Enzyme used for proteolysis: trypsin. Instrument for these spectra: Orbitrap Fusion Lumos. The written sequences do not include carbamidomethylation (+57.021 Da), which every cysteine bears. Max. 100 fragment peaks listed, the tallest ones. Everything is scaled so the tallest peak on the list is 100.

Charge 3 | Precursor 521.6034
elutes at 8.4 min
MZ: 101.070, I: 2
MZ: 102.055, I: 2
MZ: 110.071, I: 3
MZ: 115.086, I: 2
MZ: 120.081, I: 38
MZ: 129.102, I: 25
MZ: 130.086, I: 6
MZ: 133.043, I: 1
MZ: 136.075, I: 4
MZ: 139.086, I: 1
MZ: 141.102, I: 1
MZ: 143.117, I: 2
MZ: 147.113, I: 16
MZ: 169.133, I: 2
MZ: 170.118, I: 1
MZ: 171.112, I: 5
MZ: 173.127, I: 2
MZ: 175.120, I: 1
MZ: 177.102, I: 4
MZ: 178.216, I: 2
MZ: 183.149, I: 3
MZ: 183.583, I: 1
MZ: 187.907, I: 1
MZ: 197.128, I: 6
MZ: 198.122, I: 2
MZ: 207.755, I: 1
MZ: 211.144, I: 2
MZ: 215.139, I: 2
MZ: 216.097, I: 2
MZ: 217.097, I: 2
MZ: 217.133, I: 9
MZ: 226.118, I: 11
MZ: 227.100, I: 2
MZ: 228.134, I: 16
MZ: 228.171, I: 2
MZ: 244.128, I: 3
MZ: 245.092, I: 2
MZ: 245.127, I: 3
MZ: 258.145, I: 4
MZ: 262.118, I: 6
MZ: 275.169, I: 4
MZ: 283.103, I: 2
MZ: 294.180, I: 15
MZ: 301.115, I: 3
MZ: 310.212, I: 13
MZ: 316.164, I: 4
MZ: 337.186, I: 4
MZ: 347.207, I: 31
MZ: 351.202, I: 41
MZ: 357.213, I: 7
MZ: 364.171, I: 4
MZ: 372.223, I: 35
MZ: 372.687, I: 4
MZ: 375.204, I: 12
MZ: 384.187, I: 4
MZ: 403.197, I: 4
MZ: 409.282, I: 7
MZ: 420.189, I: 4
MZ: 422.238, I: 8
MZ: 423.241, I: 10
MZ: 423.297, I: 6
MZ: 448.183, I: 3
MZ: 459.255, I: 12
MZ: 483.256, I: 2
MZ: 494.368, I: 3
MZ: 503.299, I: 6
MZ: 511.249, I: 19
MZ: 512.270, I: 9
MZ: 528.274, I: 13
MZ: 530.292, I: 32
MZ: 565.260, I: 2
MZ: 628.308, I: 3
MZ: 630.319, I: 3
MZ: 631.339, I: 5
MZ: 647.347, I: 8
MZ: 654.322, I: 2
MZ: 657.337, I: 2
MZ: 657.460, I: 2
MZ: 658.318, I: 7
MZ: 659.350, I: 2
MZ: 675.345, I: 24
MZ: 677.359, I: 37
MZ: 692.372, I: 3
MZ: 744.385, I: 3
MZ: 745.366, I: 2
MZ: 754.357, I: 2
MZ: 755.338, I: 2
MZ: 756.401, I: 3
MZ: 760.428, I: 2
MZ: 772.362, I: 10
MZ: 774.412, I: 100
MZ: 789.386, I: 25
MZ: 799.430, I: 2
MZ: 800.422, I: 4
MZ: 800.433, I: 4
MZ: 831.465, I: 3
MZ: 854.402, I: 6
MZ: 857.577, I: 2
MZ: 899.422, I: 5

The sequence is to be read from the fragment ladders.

The precursor ion at m/z 521.6034 carries charge 3+, so its neutral mass is 1561.788 Da.

y series | from C-terminus | start H2O + H+ (19.018):
y1 147.113: +128.095 = K
y2 275.169: +128.056 = Q
y3 372.223: +97.054 = P
y4 459.255: +87.032 = S
y5 530.292: +71.037 = A
y6 677.359: +147.067 = F
y7 774.412: +97.053 = P
From: last y ion; to: whole peptide (MH+); difference: 788.38 = a gap that this step does not resolve

The b series is read from the N-terminus and starts from a proton (1.007):
b2 228.171: +227.164 = a gap that could be K + V
b3 357.213: +129.042 = E
b5 528.274: +171.061 = a gap that could be G + N
b6 675.345: +147.071 = F
b7 789.386: +114.041 = N

From these steps alone: [227.164]E[171.061]FNPFASPQK.

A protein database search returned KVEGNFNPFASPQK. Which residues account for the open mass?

227.164: KV, 227.163 by calculation
171.061: GN, 171.064 by calculation
Calculated mass 1561.789 Da; observed 1561.788 Da.

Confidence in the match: near certain, 99%
Peak annotations: [(147.11, "y1 +K"), (275.17, "y2 +Q"), (372.22, "y3 +P"), (459.26, "y4 +S"), (530.29, "y5 +A"), (677.36, "y6 +F"), (774.41, "y7 +P"), (228.17, "b2 +KV"), (357.21, "b3 +E"), (528.27, "b5 +GN"), (675.35, "b6 +F"), (789.39, "b7 +N"), (129.10, "y1-H2O"), (130.09, "y1-NH3"), (258.15, "y2-NH3"), (659.35, "y6-H2O"), (756.40, "y7-H2O"), (211.14, "b2-NH3"), (511.25, "b5-NH3"), (657.34, "b6-H2O"), (658.32, "b6-NH3"), (772.36, "b7-NH3"), (647.35, "a6"), (198.12, "internal PQ-CO"), (217.13, "internal PF-CO"), (226.12, "internal PQ"), (245.13, "internal PF"), (262.12, "internal NF"), (283.10, "internal EGN-H2O"), (301.12, "internal EGN"), (316.16, "internal PFA"), (384.19, "internal ASPQ"), (403.20, "internal PFAS"), (448.18, "internal EGNF"), (628.31, "internal PFASPQ"), (101.07, "Imm-Q"), (102.06, "Imm-E"), (120.08, "Imm-F")]